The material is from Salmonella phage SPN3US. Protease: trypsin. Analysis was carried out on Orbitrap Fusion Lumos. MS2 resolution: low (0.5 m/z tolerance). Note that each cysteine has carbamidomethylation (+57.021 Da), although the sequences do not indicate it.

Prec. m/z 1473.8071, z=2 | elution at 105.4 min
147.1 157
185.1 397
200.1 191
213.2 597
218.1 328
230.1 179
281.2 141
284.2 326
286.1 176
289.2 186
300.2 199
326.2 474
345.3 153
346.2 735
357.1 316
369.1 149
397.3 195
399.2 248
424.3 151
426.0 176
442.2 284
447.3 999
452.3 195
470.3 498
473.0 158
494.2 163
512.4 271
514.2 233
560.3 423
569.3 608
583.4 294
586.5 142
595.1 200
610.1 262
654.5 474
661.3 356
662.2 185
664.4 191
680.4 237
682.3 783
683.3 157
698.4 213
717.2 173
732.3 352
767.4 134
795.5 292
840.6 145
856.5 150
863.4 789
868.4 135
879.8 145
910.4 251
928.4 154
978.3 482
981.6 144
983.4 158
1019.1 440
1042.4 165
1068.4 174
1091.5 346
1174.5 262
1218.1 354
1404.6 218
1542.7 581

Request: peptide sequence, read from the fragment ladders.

The 2+ precursor at m/z 1473.8071 corresponds to a neutral mass of 2945.600 Da.

The y ions, taken from the C-terminus, build up from water plus a proton (19.018):
y1 147.1: +128.1 = K/Q
y2 218.1: +71.0 = A
y3 289.2: +71.1 = A
y4 346.2: +57.0 = G
y5 447.3: +101.1 = T
y6 560.3: +113.0 = L/I
y7 661.3: +101.0 = T
y8 732.3: +71.0 = A
y9 863.4: +131.1 = M
y10 978.3: +114.9 = D
y11 1091.5: +113.2 = L/I
y? 1542.7: +451.2 = a gap, left open
From the final y ion to the whole peptide (MH+): 1403.9 = a gap, left open

Starting from a proton (1.007), the b series reads from the N-terminus:
b2 213.2: +212.2 = possibly D + P, or L/I + V (order not shown)
b3 326.2: +113.0 = L/I
b4 397.3: +71.1 = A
b5 512.4: +115.1 = D
b6 569.3: +56.9 = G
b7 682.3: +113.0 = L/I
b8 795.5: +113.2 = L/I
b9 910.4: +114.9 = D
b10 981.6: +71.2 = A
b? 1404.6: +423.0 = a gap, left open

The steps fix <212.2>LADGLLDA<423.0><451.2>LDMATLTGAA(K/Q), where a mass stands for residues that they leave open. L = Leu or Ile.

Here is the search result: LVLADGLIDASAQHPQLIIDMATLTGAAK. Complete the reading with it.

Gap 212.2 -> LV (212.152)
Gap 423.0 -> SAQH (423.187)
Gap 451.2 -> PQLI (451.279)
Calculated mass 2945.590 Da; observed 2945.600 Da.

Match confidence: almost certain, 99%
Fragment ions:
* 147.1 = y1
* 185.1 = a2
* 200.1 = y2-H2O
* 213.2 = b2
* 218.1 = y2
* 289.2 = y3
* 326.2 = b3
* 346.2 = y4
* 397.3 = b4
* 447.3 = y5
* 494.2 = b5-H2O
* 512.4 = b5
* 560.3 = y6
* 569.3 = b6
* 661.3 = y7
* 662.2 = y7 M+1
* 664.4 = b7-H2O
* 682.3 = b7
* 683.3 = b7 M+1
* 732.3 = y8
* 767.4 = a8
* 795.5 = b8
* 840.6 = y16(2+)
* 863.4 = y9
* 910.4 = b9
* 928.4 = b18(2+)
* 978.3 = y10
* 981.6 = b10
* 983.4 = y19(2+)
* 1019.1 = y20(2+)
* 1091.5 = y11
* 1218.1 = y24(2+)
* 1404.6 = b14
* 1542.7 = y15